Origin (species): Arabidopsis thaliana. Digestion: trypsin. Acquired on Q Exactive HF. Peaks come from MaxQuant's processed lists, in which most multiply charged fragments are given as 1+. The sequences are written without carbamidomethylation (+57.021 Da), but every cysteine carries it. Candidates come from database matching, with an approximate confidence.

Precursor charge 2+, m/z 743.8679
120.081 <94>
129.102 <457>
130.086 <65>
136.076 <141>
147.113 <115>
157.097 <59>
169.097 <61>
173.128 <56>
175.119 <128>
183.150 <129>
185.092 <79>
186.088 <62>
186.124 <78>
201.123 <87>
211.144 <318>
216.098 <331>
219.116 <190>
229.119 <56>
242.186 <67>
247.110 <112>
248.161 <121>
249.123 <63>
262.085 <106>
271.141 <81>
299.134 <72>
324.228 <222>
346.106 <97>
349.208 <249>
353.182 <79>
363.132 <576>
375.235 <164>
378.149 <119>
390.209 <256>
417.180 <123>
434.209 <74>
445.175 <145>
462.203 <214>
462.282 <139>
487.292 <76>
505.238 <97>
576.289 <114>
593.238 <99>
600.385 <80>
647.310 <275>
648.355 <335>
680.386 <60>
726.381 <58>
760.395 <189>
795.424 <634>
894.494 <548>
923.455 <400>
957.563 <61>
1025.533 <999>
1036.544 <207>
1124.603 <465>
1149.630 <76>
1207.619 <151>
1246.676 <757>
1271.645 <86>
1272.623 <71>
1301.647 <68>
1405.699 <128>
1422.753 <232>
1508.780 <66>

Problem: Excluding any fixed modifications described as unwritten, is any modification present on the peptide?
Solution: Yes. Present: oxidation on M3.

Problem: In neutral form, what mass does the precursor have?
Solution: 1485.721 Da, obtained as 2 × (m/z − 1.00728).

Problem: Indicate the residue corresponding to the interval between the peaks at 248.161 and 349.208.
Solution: Between the peaks lies a gap of 101.047, matching threonine (T), for which the residue mass is 101.048.

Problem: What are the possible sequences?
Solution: TNM[Oxidation]VMVFGEITTK (confident, 99%)

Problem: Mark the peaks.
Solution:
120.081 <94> [F immonium]
129.102 <457> [y1-H2O]
130.086 <65> [y1-NH3]
136.076 <141> [?]
147.113 <115> [y1]
157.097 <59> [?]
169.097 <61> [?]
173.128 <56> [?]
175.119 <128> [?]
183.150 <129> [?]
185.092 <79> [?]
186.088 <62> [?]
186.124 <78> [?]
201.123 <87> [?]
211.144 <318> [?]
216.098 <331> [b2]
219.116 <190> [int M[Oxidation]V-CO]
229.119 <56> [?]
242.186 <67> [?]
247.110 <112> [int M[Oxidation]V]
248.161 <121> [y2]
249.123 <63> [?]
262.085 <106> [int NM[Oxidation]]
271.141 <81> [?]
299.134 <72> [b3-CH4SO]
324.228 <222> [?]
346.106 <97> [b3-NH3]
349.208 <249> [y3]
353.182 <79> [?]
363.132 <576> [b3]
375.235 <164> [?]
378.149 <119> [int M[Oxidation]VM]
390.209 <256> [?]
417.180 <123> [?]
434.209 <74> [a4]
445.175 <145> [b4-NH3]
462.203 <214> [b4]
462.282 <139> [?]
487.292 <76> [?]
505.238 <97> [?]
576.289 <114> [?]
593.238 <99> [b5]
600.385 <80> [?]
647.310 <275> [?]
648.355 <335> [y6]
680.386 <60> [?]
726.381 <58> [?]
760.395 <189> [?]
795.424 <634> [y7]
894.494 <548> [y8]
923.455 <400> [?]
957.563 <61> [?]
1025.533 <999> [y9]
1036.544 <207> [?]
1124.603 <465> [y10]
1149.630 <76> [?]
1207.619 <151> [?]
1246.676 <757> [?]
1271.645 <86> [y11]
1272.623 <71> [?]
1301.647 <68> [?]
1405.699 <128> [?]
1422.753 <232> [?]
1508.780 <66> [?]